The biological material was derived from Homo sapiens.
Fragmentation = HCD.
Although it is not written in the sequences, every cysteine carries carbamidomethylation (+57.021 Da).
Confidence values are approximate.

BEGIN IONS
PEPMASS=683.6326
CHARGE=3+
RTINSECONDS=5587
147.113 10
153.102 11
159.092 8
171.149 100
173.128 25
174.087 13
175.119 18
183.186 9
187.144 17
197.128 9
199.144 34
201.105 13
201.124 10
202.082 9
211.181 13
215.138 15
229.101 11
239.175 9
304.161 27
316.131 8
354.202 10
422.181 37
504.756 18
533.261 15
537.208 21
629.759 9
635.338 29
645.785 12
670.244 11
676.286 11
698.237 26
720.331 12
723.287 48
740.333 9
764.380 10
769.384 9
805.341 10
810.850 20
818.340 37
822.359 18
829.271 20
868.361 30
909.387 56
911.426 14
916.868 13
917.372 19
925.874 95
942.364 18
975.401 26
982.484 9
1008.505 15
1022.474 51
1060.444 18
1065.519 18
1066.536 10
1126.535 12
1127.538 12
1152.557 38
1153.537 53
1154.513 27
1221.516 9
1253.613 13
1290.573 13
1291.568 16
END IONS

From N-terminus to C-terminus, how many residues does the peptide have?
Residues: 17.

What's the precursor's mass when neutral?
With 1.00728 as the proton mass, (m/z − 1.00728) × 3 = 2047.876 Da.

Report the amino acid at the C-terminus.
The residue is arginine (R).

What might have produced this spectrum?
VVDDSNEHMLSVWDCSR, probability 99%

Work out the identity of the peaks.
175.119 y1 +R, 422.181 y3 +CS, 537.208 y4 +D, 723.287 y5 +W, 822.359 y6 +V, 909.387 y7 +S, 1022.474 y8 +L, 1290.573 y10 +HM, 645.785 y10(2+), 810.850 y13(2+) +SNE, 868.361 y14(2+) +D, 925.874 y15(2+) +D, 975.401 y16(2+) +V, 199.144 b2 +VV, 916.868 y15-H2O(2+), 171.149 a2, 173.128 internal LS-CO, 174.087 internal SN-CO, 201.124 internal LS, 202.082 internal SN, 159.092 immonium W, 917.372 y15-H2O(2+) iso1, 1291.568 y10 iso1

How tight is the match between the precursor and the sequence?
The error is +1.6 ppm relative to the theoretical m/z of 683.6315.